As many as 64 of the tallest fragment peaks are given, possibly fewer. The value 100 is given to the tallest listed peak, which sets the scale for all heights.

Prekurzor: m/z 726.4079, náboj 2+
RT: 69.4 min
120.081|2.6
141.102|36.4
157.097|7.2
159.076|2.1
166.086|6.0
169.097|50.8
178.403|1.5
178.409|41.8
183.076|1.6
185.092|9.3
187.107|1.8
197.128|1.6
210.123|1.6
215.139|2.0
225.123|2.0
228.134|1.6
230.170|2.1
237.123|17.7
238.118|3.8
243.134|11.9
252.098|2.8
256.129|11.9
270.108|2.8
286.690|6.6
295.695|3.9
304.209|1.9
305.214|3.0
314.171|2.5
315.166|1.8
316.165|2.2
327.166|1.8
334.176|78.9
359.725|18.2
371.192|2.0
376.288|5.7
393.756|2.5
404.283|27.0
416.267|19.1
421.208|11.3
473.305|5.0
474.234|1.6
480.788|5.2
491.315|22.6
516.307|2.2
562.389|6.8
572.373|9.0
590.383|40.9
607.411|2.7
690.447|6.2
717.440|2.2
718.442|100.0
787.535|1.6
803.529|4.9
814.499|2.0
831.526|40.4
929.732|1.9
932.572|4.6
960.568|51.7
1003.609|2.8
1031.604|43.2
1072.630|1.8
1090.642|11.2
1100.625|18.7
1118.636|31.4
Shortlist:
1) (tmtpro)-VSVQLEASPAF, high
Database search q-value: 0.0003 | Precursor neutral mass: 1450.801 Da | Termini: one end was not made by the enzyme | Order taken from the database: none
Annotation: y1 166.09; y2 237.12; y3 334.18; y4 421.21; b1 404.28; b2 491.32; b3 590.38; b4 718.44; b5 831.53; b6 960.57; b7 1031.60; b8 1118.64; y3-H2O 316.17; y5-H2O 474.23; b2-H2O 473.31; b3-H2O 572.37; b5-NH3 814.50; b8-H2O 1100.63; a1 376.29; a3 562.39; a4 690.45; a5 803.53; a6 932.57; a7 1003.61; a8 1090.64; internal PA-CO 141.10; internal SP-CO 157.10; internal AS 159.08; internal PA 169.10; internal SP 185.09; internal SV 187.11; internal LE-CO 215.14; internal LE-H2O 225.12; internal VQ 228.13; internal ASP-H2O 238.12; internal LE 243.13; internal ASP 256.13; internal LEA 314.17; internal SVQ 315.17; internal ASPA 327.17; internal QLE 371.19; imm(F) 120.08; intact tag 305.21

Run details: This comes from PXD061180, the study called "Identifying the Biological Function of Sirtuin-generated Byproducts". Species of origin: Homo sapiens. Recorded for this sample: strain: HCT116; material: cell lysate; extract: soluble fraction after 48-58 °C heat gradient; multiplexed treatments: water control, O-acetyl-ADP-ribose, ADP-ribose, nicotinamide, NAD, AMP (1 mM each). Proteins were proteolysed with trypsin. The instrument was Orbitrap Fusion Lumos, and the fragmentation method was HCD.